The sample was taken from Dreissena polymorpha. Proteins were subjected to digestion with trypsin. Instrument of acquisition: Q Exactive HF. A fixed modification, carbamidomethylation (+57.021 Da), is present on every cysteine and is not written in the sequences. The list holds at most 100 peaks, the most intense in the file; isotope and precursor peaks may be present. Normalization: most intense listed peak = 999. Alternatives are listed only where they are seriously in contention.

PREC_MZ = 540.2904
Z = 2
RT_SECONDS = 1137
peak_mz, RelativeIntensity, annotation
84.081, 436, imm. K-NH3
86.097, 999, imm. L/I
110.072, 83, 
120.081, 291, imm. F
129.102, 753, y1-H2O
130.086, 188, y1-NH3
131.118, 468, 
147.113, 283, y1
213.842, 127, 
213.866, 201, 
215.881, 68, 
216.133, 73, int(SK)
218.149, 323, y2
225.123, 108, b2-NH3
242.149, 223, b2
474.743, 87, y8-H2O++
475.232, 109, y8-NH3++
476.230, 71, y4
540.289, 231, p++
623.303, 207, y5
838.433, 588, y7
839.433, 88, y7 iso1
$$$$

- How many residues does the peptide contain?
  9 amino acid residues.

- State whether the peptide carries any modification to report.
  No.

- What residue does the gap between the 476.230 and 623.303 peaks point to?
  A residue mass of 147.068, that of phenylalanine (F), matches the observed gap of 147.073.

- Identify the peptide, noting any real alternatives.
  LQSKFEEAK [99%]

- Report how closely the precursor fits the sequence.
  Calculated m/z 540.2902 implies an error of +0.3 ppm.

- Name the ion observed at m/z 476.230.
  The annotation at m/z 476.230 is y4, which stands for the last 4 residues (EEAK), charge 1+.

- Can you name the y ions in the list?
  y1, y2, y4, y5 and y7.